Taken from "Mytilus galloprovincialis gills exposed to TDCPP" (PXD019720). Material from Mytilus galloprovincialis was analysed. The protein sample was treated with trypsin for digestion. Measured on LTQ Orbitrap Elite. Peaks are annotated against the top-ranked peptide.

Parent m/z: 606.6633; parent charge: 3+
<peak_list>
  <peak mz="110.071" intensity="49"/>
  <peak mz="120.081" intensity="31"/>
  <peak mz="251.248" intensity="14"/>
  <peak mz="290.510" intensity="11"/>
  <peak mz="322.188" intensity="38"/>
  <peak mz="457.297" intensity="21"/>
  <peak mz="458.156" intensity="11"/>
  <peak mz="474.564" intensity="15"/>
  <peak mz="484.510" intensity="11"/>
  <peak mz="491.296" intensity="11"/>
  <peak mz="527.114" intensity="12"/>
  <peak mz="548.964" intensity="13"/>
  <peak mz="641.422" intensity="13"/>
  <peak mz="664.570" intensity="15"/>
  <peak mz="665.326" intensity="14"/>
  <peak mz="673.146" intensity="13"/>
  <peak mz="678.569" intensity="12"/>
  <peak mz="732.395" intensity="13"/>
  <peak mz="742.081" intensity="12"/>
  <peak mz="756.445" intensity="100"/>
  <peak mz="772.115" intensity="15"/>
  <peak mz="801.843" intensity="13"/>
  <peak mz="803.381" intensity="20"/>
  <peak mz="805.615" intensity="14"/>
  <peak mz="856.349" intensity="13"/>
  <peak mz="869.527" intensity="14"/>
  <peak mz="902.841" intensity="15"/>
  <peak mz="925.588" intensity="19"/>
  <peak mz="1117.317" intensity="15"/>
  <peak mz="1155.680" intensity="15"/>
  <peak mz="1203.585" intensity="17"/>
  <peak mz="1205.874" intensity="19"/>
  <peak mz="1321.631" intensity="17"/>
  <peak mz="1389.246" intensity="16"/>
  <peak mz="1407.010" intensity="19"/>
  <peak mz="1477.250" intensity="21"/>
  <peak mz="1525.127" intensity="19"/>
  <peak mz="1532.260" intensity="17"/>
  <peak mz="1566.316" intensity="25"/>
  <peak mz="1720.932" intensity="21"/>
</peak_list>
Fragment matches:
| m/z | ion |
|---|---|
| 110.071 | immonium H |
| 120.081 | immonium F |
| 322.188 | y2 |
| 457.297 | b2 |
| 641.422 | b4 |
| 665.326 | y5 |
| 756.445 | b5 |
| 869.527 | b6 |
Peptide: (+229.16)-QVLADIFHLDDFR
Certainty: 99%
Modifications: a TMT 6/10/11-plex tag on the N-terminus
Theoretical neutral mass: 1816.9675 Da
Error: +0.3 ppm
Share of listed intensity explained: 36%
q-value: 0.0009
Observed mass: 1816.968 Da
Residues whose order the peaks leave open: Q1-V2, L3-A4, F7-H8, L9-D11, F12-R13